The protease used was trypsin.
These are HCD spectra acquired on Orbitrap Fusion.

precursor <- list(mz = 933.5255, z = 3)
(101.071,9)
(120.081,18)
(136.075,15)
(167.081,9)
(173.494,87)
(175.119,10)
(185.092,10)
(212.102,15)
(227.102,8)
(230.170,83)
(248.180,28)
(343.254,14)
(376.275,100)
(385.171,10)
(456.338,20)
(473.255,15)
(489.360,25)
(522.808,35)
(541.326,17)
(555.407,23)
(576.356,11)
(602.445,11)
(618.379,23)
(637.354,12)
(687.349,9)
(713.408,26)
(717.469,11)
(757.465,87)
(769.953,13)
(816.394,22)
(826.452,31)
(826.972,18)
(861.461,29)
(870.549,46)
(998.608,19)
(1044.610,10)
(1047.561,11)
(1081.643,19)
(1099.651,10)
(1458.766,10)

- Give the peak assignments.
  376.28 (y1 +K[+229.1629]); 618.38 (y4 +GGQ); 861.46 (y6 +NE); 1047.56 (y8 +SV); 1458.77 (y12); 343.25 (b1 +[+229.1629]-L); 456.34 (b2 +L); 555.41 (b3 +V); 757.47 (b5 +SD); 870.55 (b6 +I); 998.61 (b7 +Q); 1099.65 (b8 +T); 1081.64 (b8-H2O); 167.08 (int PS-H2O); 185.09 (int PS); 101.07 (Imm-Q); 230.17 (tag ion)

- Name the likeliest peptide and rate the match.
  [+229.1629]-LLVSDIQTIQPSLNSVNEGGQK[+229.1629], 0.99

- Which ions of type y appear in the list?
  y1, y4, y6, y8 and y12.

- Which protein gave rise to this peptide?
  Dystrophin (DMD, Q5GN48), residues 1089 to 1110 (shared; other genes: 8).

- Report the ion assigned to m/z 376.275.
  m/z: 376.275 | Ion: y1 | Description: the last residue (K), charge 1+

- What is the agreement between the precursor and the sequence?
  Against the calculated m/z of 933.5270, the error is -1.6 ppm.